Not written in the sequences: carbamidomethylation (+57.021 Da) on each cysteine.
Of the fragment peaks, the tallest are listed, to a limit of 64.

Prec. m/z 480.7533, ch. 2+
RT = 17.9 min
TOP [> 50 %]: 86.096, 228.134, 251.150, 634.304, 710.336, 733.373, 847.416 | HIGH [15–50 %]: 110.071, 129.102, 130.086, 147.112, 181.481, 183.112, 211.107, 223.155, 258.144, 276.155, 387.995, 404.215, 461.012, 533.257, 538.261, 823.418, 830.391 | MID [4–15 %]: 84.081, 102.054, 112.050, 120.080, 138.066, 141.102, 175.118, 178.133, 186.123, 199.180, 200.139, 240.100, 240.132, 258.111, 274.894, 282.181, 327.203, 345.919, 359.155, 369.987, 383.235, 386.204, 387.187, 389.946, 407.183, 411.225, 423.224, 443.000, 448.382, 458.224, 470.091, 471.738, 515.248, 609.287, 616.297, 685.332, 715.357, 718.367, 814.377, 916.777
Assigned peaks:
147.11,y1
276.16,y2
404.22,y3
533.26,y4
634.30,y5
733.37,y6
847.42,y7
228.13,b2
327.20,b3
129.10,y1-H2O
130.09,y1-NH3
258.14,y2-H2O
386.20,y3-H2O
387.19,y3-NH3
515.25,y4-H2O
616.30,y5-H2O
715.36,y6-H2O
830.39,y7-NH3
211.11,b2-NH3
411.23,b4-NH3
200.14,a2
359.16,internal TEQ
458.22,internal VTEQ
84.08,immonium K-NH3
86.10,immonium L/I
102.05,immonium E
Interpretation: LNVTEQEK
Confidence in the match: 0.99
Formula: C40H69N11O16; Monoisotopic mass: 959.4924 Da; Matched intensity: 55%; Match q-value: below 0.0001; Observed mass: 959.492 Da
Probably co-isolated: HLTGEFEK, 2+, precursor 480.74. Ions: b2 251.15, y3 423.22, b5 538.26, y5 609.29, b6 685.33, y6 710.34, b7 814.38, y7 823.42

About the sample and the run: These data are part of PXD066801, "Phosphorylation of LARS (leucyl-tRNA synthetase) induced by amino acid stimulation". The biological material was derived from Homo sapiens. Conditions of this sample: strain: HEK293T; material: cells; genotype: overexpression of FLAG-tagged LARS; extract: anti-FLAG affinity purification, in-gel digest of LARS band. The digesting enzyme was trypsin. Data acquired on Orbitrap Eclipse.